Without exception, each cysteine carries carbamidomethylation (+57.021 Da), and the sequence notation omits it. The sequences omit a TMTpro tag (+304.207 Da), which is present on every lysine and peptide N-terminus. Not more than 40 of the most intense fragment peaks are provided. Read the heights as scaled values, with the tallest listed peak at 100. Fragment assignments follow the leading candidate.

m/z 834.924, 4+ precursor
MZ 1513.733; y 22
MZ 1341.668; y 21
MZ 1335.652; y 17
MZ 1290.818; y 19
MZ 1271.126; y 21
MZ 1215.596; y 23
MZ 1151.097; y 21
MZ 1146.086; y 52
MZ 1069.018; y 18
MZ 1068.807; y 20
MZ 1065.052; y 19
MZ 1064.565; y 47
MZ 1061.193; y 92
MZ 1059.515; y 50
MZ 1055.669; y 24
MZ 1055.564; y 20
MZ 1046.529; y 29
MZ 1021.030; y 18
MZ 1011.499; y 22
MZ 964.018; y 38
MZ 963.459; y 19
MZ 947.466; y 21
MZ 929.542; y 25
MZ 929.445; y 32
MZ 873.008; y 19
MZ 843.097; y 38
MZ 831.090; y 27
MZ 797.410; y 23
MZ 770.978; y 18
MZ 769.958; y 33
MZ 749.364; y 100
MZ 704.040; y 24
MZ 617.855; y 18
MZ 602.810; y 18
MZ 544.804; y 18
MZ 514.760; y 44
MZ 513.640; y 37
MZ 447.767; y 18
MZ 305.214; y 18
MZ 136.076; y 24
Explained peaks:
447.77	y5++
769.96	y8++
513.64	y8+++
1021.03	y12++
1064.57	y13++
1146.09	y14++
797.41	y15+++
831.09	y16+++
749.36	b4
947.47	b6
1046.53	b7
1055.56	y13-H2O++
929.45	b6-H2O
136.08	imm(Y)
305.21	whole tag
Interpretation: EGEEPTVYSDEEEPKDESARK, probability 90%
Mods: only the fixed ones
Molecular formula: C124[13C]21H229N29[15N]6O53
Explained intensity: 43%
Cleavages seen: 8 of 20
Precursor neutral mass: 3335.667 Da

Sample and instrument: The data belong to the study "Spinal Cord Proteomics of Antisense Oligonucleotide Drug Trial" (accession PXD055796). The specimen is from Homo sapiens. Experimental condition: run type: fraction series; material: spinal cord tissue; extract: high-pH reversed-phase peptide fraction; fraction: 28. The digesting enzyme was trypsin. Run on Orbitrap Astral, fragmented with HCD.